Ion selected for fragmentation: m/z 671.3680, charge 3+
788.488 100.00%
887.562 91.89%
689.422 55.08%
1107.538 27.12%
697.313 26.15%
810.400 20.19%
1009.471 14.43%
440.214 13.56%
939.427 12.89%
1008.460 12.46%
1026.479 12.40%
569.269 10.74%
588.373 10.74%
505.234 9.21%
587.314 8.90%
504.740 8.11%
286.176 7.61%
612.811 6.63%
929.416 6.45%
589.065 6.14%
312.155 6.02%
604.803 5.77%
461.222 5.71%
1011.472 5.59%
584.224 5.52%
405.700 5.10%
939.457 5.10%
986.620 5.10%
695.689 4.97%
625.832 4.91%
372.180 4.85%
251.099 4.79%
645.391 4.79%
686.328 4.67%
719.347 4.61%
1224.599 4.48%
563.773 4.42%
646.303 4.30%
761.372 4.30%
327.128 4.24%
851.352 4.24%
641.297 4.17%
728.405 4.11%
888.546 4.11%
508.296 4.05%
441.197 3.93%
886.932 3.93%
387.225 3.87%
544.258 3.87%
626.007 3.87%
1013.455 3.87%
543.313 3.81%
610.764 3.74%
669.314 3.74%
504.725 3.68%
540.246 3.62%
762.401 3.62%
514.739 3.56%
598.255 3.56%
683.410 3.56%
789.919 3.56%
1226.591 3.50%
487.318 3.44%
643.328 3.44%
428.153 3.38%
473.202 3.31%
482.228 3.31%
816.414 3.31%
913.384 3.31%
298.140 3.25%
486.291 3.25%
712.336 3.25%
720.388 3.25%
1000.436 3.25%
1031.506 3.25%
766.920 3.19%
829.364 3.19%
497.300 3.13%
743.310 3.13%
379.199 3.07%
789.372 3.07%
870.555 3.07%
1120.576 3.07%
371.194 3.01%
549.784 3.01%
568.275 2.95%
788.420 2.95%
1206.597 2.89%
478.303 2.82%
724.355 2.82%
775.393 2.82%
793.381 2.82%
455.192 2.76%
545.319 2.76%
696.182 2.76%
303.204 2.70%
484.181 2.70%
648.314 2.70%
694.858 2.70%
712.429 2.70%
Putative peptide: KKSIIAFVTLAM[+15.9949]LASC[+57.0215]DK - tentative, 55%
Fragment matches: 486.29 b9-17^2+; 612.81 y11^2+; 686.33 y12^2+; 788.49 b7; 870.56 b8-17; 887.56 b8; 1107.54 y10-18; 1206.60 y11-18; 1224.60 y11

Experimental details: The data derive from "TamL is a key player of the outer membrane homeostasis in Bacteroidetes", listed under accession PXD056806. Organism of origin: Flavobacterium johnsoniae. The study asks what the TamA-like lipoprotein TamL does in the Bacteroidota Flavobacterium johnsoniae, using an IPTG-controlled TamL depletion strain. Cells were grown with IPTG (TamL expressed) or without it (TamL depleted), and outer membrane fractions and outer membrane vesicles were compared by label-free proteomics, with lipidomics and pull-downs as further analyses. Sample conditions: medium: CYE medium. Proteolysis: trypsin. The peptides were measured on timsTOF Pro.